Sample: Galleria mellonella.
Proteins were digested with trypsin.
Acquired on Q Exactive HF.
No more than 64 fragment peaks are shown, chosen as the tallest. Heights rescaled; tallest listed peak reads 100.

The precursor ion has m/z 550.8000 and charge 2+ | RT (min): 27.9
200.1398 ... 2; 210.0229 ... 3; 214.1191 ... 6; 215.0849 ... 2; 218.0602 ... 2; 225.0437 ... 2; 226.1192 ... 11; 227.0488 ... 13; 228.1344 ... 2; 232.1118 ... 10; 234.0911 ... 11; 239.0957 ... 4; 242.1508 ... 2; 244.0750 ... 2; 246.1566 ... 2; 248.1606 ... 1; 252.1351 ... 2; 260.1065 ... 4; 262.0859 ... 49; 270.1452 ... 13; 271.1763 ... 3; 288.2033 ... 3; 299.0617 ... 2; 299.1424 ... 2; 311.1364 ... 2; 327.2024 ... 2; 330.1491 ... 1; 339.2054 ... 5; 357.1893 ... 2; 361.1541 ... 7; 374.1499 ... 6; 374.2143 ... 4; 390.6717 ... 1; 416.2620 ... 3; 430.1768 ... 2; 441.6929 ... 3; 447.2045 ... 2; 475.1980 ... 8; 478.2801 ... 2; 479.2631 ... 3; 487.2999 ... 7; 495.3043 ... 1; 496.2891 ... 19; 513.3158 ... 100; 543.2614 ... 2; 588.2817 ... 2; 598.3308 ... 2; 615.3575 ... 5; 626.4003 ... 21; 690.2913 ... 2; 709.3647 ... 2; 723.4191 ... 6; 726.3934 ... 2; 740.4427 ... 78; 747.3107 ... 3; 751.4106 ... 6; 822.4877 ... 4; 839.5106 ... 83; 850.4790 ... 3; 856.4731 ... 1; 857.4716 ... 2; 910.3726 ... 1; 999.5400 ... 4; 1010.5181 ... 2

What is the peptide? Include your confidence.
TC(+57.02)VNIPQIR, 99%

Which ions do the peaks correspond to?
200.1398 = int. NI-CO; 214.1191 = int. VN; 226.1192 = int. PQ; 228.1344 = int. NI; 232.1118 = int. C(+57.02)V-CO; 234.0911 = a2; 242.1508 = int. QI; 244.0750 = b2-H2O; 260.1065 = int. C(+57.02)V; 262.0859 = b2; 271.1763 = y2-NH3; 288.2033 = y2; 327.2024 = int. VNI; 339.2054 = int. IPQ; 361.1541 = b3; 374.1499 = int. C(+57.02)VN; 416.2620 = y3; 447.2045 = a4; 475.1980 = b4; 495.3043 = y4-H2O; 496.2891 = y4-NH3; 513.3158 = y4; 588.2817 = b5; 626.4003 = y5; 723.4191 = y6-NH3; 740.4427 = y6; 822.4877 = y7-NH3; 839.5106 = y7; 999.5400 = y8